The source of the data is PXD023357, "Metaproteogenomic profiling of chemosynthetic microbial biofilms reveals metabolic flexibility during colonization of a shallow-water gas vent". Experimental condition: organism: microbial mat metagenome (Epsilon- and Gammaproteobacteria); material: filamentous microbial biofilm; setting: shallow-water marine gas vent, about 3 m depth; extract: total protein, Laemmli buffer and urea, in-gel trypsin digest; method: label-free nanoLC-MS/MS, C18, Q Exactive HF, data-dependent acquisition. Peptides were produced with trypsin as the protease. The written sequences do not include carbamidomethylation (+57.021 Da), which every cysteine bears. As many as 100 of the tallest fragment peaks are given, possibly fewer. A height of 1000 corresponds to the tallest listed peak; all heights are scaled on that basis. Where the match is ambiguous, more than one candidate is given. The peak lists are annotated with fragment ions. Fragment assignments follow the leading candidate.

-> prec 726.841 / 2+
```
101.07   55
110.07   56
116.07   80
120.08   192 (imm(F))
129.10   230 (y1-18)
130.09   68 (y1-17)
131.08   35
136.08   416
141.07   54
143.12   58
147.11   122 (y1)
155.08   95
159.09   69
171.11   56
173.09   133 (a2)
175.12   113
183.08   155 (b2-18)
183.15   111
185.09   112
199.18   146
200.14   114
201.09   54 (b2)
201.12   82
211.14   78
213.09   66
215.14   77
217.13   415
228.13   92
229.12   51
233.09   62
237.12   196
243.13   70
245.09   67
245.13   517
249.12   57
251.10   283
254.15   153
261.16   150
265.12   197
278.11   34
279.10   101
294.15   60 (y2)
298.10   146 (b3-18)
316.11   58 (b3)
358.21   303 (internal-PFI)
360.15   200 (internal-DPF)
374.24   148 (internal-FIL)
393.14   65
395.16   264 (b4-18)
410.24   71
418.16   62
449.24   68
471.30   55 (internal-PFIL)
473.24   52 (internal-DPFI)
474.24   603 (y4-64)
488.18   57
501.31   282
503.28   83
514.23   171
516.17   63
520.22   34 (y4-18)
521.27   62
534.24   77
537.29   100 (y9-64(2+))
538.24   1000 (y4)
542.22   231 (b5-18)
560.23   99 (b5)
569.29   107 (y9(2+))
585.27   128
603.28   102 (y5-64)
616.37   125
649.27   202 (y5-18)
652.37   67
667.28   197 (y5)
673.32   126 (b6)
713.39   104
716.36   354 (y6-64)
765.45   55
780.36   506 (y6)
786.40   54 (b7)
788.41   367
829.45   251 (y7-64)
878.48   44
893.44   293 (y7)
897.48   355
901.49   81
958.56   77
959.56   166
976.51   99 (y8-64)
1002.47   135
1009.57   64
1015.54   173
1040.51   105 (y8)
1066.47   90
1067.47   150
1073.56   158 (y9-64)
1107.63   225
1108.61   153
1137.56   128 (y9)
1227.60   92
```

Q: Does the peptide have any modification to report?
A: Yes. Present: oxidation on M10 and oxidation on M11.

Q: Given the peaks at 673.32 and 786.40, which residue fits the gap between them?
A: Gap: 113.08 | Match: leucine or isoleucine (L/I) | Residue mass: 113.08

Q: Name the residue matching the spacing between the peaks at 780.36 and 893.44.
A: The gap comes to 113.08. The residue that fits is leucine or isoleucine (L/I), residue mass 113.08.

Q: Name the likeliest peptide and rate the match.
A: EADPFILEPM[Oxidation]M[Oxidation]K
Confidence in the match: almost certain
Could also be: none found

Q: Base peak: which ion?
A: Ion: y4. m/z: 538.24. Corresponds to the last 4 residues (PMMK), charge 1+.

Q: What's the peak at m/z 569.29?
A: m/z: 569.29 | Ion: y9(2+) | Description: the last 9 residues (PFILEPMMK), charge 2+

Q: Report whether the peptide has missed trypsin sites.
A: Missed sites: 0.

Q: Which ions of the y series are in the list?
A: y1, y2, y4, y5, y6, y7, y8 and y9.